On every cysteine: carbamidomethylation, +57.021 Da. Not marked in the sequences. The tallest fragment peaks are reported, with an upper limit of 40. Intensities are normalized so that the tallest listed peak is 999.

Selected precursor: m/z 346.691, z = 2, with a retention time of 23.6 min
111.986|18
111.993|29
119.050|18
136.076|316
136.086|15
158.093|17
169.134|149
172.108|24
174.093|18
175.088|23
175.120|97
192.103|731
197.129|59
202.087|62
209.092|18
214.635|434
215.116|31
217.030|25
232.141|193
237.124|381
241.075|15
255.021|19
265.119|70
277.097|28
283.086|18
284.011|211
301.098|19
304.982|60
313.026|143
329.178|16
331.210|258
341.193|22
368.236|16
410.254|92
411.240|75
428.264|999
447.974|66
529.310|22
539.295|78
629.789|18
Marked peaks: 136.076: imm. Y; 158.093: y1-NH3; 169.134: int(PV-CO); 175.120: y1; 197.129: int(PV); 214.635: y4^2; 215.116: y2-NH3; 232.141: y2; 237.124: a2; 265.119: b2; 331.210: y3; 410.254: y4-H2O; 411.240: y4-NH3; 428.264: y4; 529.310: y5
Match: YTPVGR
Estimated confidence: 99%
Chemical formula: C31H49N9O9
Monoisotopic mass: 691.3653 Da
Explained intensity: 65%
Backbone bonds with an ion: 5 of 5
Precursor neutral mass: 691.367 Da
Order taken from the database: none

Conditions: Derived from Homo sapiens. Digestion: trypsin. The spectra were recorded with HCD fragmentation.